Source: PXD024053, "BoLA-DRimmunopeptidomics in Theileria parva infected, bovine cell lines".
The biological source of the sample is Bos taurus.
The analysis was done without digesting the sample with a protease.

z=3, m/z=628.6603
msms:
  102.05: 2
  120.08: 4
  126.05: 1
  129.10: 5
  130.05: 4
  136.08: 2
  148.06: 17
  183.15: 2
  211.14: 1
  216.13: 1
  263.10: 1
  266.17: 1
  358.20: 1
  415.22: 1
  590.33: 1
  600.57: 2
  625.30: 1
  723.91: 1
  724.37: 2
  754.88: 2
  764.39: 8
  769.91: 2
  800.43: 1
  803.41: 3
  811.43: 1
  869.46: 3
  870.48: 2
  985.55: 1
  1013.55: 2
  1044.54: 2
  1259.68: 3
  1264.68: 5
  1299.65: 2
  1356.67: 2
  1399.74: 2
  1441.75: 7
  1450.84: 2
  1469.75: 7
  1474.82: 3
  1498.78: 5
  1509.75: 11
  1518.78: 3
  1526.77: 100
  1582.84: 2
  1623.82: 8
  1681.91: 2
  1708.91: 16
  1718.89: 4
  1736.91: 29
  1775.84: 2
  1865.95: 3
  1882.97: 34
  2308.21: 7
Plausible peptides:
1. FDSKFVYQQRGLGPIE | 0.99
PTMs: none; Chemical formula: C87H130N22O25; Monoisotopic mass: 1882.9577 Da; Backbone bonds with an ion: 9 of 15; From protein: Peptidyl-glycine alpha-amidating monooxygenase (PAM, P10731); Observed mass: 1882.959 Da
Fragment annotation: 102.05: E immonium; 120.08: F immonium; 130.05: y1-18; 136.08: Y immonium; 148.06: y1; 183.15: internal-PI-28; 211.14: internal-PI; 216.13: internal-SK; 263.10: b2; 358.20: y3; 415.22: y4; 625.30: b5; 724.37: b6; 754.88: b13-18^2; 803.41: b14-18^2; 811.43: y14^2; 1259.68: y11; 1299.65: b10; 1356.67: b11; 1441.75: a12; 1469.75: b12; 1498.78: a13; 1509.75: b13-17; 1526.77: b13; 1623.82: b14; 1708.91: a15; 1718.89: b15-18; 1736.91: b15